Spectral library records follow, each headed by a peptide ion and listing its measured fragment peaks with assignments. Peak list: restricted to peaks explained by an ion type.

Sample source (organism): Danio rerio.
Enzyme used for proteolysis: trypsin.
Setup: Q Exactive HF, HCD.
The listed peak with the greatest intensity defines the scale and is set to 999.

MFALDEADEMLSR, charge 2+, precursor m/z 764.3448
251.122 829 a2
279.116 656 b2
350.154 846 b3
635.318 281 y5
750.352 212 y6
821.391 305 y7
950.414 298 y8
1065.452 999 y9
1178.526 552 y10
1249.568 610 y11
Est. probability: 99%